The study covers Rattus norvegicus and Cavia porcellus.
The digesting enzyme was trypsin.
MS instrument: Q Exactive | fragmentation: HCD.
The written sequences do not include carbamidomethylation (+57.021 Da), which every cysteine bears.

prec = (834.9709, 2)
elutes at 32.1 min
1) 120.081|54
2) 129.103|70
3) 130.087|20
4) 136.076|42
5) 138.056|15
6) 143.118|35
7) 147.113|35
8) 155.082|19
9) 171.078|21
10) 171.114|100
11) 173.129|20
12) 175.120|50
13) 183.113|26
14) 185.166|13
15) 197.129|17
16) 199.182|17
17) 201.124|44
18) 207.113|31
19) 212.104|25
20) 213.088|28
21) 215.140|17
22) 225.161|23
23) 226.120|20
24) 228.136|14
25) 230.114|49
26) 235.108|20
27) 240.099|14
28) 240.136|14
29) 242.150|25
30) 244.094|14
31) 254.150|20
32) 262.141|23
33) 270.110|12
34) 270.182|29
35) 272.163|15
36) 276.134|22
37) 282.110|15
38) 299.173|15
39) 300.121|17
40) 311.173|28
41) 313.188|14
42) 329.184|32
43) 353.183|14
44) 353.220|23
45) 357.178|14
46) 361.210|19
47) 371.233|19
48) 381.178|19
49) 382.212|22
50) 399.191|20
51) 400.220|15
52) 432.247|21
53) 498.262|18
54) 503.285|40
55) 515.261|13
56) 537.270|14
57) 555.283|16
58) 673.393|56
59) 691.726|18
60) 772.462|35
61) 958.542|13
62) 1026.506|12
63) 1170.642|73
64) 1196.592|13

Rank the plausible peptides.
VAVTQPDSVVGIAAVDK
Estimated probability: 99%
Other possibilities: -

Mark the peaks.
y1 at 147.11, y2 at 262.14, y3 at 361.21, y4 at 432.25, y5 at 503.29, y7 at 673.39, y8 at 772.46, y12 at 1170.64, b2 at 171.11, b3 at 270.18, b4 at 371.23, y1-H2O at 129.10, y1-NH3 at 130.09, b4-H2O at 353.22, a2 at 143.12, internal GIA at 242.15, internal AVT-H2O at 254.15, internal AVT at 272.16, internal PDS-H2O at 282.11, internal PDS at 300.12, internal VTQ-H2O at 311.17, internal GIAA at 313.19, internal VTQ at 329.18, internal AAVD at 357.18, internal PDSV at 399.19, internal AVTQ at 400.22, internal PDSVV at 498.26, internal PDSVVG at 555.28

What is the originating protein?
CD109 antigen (CD109, H0VAE7, Cavia porcellus), residues 547 to 563.

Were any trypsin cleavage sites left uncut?
Missed sites: 0.

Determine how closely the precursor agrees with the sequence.
That is an error of +10.7 ppm, since the calculated m/z is 834.9620.